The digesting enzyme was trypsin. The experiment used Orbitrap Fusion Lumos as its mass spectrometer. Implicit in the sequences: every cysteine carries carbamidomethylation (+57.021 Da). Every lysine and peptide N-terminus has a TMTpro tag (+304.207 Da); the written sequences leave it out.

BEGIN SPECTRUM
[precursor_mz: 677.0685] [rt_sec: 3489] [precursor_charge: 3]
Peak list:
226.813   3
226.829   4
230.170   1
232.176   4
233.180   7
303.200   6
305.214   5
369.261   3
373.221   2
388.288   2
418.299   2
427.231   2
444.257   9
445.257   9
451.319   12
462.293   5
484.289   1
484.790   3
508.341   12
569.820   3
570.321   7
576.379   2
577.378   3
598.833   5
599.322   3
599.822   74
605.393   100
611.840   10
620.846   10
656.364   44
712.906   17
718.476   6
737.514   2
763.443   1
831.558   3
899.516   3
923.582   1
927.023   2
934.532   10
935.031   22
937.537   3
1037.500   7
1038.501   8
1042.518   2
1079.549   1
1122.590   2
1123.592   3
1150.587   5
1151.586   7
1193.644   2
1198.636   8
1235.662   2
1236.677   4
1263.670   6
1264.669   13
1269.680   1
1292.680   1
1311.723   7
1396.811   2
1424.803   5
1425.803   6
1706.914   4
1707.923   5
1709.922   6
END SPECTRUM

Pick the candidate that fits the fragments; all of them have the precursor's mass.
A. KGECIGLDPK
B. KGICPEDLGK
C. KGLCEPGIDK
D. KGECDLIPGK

Candidate D.

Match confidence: 99%
Fragment matches: y1 +K at 451.319, y2 +G at 508.341, y3 +P at 605.393, y3^2 at 303.200, y4 +I at 718.476, y5 +L at 831.558, y8 +ECD at 1235.662, y9 +G at 1292.680, b1 +K at 737.514, b1^2 at 369.261, b3 +GE at 923.582, b3^2 at 462.293, b5 +CD at 1198.636, b5^2 at 599.822, b6 +L at 1311.723, b6^2 at 656.364, b7 +I at 1424.803, b7^2 at 712.906, a7 at 1396.811, tag ion at 305.214, b7 13C at 1425.803